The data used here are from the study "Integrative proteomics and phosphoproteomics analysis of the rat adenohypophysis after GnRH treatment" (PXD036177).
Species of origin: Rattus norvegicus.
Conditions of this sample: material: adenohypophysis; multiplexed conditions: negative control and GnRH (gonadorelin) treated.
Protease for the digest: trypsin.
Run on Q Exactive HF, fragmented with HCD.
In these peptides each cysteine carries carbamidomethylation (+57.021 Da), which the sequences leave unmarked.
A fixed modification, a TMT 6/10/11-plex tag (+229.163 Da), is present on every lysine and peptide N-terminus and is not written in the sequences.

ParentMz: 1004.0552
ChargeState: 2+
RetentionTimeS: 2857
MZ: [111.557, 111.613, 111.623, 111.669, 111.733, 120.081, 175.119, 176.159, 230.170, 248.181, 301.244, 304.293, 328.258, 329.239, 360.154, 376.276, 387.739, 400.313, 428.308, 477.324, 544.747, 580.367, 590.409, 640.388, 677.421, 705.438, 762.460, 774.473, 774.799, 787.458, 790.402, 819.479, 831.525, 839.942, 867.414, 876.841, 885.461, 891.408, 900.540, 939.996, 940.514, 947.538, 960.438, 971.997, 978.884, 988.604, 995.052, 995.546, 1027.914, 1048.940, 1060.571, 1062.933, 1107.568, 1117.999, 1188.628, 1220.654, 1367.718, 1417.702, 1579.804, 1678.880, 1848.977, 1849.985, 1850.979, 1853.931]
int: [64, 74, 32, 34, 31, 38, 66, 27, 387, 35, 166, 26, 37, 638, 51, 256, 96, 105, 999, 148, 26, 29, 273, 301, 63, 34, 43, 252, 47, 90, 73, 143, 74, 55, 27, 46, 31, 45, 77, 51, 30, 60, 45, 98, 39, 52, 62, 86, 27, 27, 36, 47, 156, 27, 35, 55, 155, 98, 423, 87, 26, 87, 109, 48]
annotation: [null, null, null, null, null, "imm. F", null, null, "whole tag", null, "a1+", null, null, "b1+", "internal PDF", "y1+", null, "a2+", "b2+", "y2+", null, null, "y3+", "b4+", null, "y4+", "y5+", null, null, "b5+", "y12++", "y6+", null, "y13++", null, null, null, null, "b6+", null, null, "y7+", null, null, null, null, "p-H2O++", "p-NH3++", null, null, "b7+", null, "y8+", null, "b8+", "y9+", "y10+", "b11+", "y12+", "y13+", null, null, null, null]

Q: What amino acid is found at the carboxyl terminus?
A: Lysine, K.

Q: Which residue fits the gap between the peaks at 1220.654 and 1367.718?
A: They sit 147.064 apart, and that matches phenylalanine (F) (residue mass 147.068).

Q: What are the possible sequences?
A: VVPDFICQGGDITK
Confidence in the match: confident

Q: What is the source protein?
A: E3 SUMO-protein ligase RanBP2 (Ranbp2, A0A8I5YC36), residues 3006 to 3019; the same sequence is also encoded elsewhere (other genes: 1).

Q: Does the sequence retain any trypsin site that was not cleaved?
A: No.

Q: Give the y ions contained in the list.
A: y1, y2, y3, y4, y5, y6, y7, y8, y9, y10, y12 and y13.

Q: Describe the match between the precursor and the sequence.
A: Calculation gives m/z 1004.0529, hence an error of +2.3 ppm.